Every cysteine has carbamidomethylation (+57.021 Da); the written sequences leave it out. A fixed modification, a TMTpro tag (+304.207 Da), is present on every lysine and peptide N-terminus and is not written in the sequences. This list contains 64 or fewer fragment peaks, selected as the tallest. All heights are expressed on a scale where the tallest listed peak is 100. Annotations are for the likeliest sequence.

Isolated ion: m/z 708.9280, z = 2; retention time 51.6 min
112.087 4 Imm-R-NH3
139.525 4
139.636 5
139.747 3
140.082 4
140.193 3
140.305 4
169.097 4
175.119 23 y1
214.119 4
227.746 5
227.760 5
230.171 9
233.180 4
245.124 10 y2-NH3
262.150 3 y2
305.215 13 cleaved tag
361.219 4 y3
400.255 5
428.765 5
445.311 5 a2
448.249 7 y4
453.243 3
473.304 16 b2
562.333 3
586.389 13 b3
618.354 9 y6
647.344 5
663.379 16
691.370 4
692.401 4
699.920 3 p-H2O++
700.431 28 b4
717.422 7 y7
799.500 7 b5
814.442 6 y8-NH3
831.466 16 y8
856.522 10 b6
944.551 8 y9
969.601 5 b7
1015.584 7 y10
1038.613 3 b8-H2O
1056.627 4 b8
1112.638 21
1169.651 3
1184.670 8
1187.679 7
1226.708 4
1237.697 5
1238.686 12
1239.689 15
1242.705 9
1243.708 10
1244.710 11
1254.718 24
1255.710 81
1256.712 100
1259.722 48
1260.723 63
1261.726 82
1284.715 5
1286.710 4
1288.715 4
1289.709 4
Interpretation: PAINVGLSVSR
Assignment confidence: near certain
Formula: C56[13C]7H110N16[15N]2O18; Precursor mass error: -0.5 ppm; Explained intensity: 25%; Cleavages seen: 10 of 10; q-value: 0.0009; From protein: ATP synthase F(1) complex subunit alpha, mitochondrial (ATP5F1A, P25705); Protein's organism: Homo sapiens; Precursor neutral mass: 1415.841 Da

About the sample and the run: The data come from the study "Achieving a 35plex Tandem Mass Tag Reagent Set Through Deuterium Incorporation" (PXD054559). Source organism: Homo sapiens. Protease: trypsin. The technique used to fragment the peptides was HCD.